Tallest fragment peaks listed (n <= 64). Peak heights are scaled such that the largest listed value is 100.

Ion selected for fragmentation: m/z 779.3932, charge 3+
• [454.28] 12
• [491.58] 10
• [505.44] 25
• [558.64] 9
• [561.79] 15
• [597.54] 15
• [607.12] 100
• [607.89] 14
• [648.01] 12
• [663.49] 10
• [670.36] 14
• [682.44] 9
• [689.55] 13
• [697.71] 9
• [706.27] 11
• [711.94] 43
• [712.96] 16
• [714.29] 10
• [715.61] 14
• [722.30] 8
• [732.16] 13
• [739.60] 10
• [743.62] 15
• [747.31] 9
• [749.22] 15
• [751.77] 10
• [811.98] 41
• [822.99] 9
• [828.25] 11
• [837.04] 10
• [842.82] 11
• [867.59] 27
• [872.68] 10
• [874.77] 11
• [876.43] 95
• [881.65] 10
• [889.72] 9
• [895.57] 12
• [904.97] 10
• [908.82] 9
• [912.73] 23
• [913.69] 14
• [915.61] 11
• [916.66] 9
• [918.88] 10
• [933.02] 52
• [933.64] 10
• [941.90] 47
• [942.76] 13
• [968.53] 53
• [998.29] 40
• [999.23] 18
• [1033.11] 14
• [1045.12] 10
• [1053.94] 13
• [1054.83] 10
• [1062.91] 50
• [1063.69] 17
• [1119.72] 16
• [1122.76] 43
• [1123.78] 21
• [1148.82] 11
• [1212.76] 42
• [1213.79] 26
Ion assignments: 682.44 [y5+] | 1122.76 [y9+] | 597.54 [y10++] | 648.01 [y11++] | 711.94 [y13++] | 811.98 [y15++] | 876.43 [y16++] | 933.02 [y17++] | 968.53 [y18++] | 1033.11 [y19++] | 714.29 [b7+] | 454.28 [b5-H2O+] | 1123.78 [y9+ iso1]
Best match: EAAEAIEAEGATAPLTELLH(cam)SR (low); else EAAEAIEAEGATAPLTE(cam)LLHSR (very low)

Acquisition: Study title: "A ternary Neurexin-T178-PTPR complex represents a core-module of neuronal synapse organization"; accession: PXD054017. The study's record names Mus musculus and Rattus norvegicus. Sample details: material: brain membrane fraction; treatment: affinity purification with anti-RTN4R; method: Orbitrap Elite, CID top10. The digesting enzyme was trypsin. Low-resolution MS/MS; allow 0.5 m/z on fragment masses.